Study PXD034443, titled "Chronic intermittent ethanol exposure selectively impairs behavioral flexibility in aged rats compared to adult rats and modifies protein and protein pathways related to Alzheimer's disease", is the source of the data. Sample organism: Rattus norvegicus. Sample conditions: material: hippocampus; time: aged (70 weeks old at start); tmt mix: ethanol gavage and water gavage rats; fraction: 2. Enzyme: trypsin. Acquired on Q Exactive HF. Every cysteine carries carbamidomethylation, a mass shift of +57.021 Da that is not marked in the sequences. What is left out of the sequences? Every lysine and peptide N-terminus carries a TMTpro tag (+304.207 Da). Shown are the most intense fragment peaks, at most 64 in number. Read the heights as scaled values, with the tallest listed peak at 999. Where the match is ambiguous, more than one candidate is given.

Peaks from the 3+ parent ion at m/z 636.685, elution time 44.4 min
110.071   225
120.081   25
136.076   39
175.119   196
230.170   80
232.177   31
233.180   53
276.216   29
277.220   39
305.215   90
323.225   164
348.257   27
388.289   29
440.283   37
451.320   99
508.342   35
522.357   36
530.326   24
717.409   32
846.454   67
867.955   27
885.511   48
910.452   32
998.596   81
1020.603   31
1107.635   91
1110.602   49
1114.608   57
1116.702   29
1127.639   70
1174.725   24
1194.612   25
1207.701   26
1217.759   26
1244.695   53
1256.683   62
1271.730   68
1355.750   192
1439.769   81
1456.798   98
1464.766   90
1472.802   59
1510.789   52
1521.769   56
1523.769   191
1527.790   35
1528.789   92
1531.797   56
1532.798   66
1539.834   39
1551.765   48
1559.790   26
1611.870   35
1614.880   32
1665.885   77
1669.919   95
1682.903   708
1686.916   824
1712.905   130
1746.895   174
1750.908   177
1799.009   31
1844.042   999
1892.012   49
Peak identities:
y1: 175.12
y4: 885.51
y5: 998.60
y6: 1127.64
y7: 1256.68
y8: 1355.75
y9: 1456.80
b5: 910.45
y9-NH3: 1439.77
b4-CH4SO: 717.41
b5-CH4SO: 846.45
imm. Y: 136.08
intact tag: 305.22
Suggested sequence: M(ox)TVEEIYKDR
Confidence: probable
Calculated mass: 1907.0319 Da; Explained intensity: 16%; Bond coverage: 7 of 9; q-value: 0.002; Neutral mass: 1907.033 Da; Order taken from the database: Y7-D9